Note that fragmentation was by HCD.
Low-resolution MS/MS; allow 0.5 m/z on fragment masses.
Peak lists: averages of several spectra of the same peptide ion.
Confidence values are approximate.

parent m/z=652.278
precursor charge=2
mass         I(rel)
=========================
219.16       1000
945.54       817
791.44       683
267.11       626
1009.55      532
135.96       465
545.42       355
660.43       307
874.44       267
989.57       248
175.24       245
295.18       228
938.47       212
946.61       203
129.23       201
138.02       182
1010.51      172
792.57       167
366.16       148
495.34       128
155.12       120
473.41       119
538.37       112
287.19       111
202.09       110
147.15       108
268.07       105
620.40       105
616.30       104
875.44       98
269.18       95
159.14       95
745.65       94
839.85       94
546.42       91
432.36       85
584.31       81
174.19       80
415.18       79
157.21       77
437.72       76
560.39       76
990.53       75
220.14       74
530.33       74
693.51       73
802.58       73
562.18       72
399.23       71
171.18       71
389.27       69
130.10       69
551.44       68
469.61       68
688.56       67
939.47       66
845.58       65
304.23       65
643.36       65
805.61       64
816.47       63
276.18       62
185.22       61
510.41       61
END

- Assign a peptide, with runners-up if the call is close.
  #1 YMAM(ox)MDLQER, probability 0.95
#2 YMAMM(ox)DLQER, probability 0.05
The peaks do not settle the modification site.

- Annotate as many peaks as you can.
  791.44,y6
267.11,a2
1009.55,y8
545.42,y4
660.43,y5
175.24,y1
295.18,b2
938.47,y7
1010.51,y8 iso1
792.57,y6 iso1
366.16,b3
495.34,b4-H2O
287.19,y2-NH3
616.30,a5
546.42,y4 iso1
432.36,y3
415.18,y3-NH3
157.21,y1-H2O
939.47,y7 iso1
304.23,y2